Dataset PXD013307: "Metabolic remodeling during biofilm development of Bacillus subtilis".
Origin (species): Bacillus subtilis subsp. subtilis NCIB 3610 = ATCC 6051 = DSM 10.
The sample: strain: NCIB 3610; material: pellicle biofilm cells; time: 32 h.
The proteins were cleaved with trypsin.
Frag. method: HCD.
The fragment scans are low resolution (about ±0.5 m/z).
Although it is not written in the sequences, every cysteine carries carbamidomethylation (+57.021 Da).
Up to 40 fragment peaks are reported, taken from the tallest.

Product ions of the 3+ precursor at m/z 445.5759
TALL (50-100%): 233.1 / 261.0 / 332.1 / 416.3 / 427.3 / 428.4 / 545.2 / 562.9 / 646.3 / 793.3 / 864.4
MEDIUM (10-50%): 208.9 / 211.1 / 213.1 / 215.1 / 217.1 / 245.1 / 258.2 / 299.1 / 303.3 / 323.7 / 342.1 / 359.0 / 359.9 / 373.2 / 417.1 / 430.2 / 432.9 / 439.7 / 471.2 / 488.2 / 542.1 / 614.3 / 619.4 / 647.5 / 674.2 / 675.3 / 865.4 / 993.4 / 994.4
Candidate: PIMEAFTELKR
Confidence in the match: 0.99
Mods: none
Elemental formula: C60H99N15O17S
Monoisotopic mass: 1333.7064 Da
Error: -0.4 ppm
Observed mass: 1333.706 Da
Annotation: 303.3 is y2, 416.3 is y3, 545.2 is y4, 646.3 is y5, 323.7 is y5^2, 793.3 is y6, 864.4 is y7, 432.9 is y7^2, 993.4 is y8, 332.1 is y8^3, 562.9 is y9^2, 619.4 is y10^2, 211.1 is b2, 342.1 is b3, 471.2 is b4, 542.1 is b5, 488.2 is y8-18^2, 439.7 is precursor-18^3, 647.5 is y5 iso1, 865.4 is y7 iso1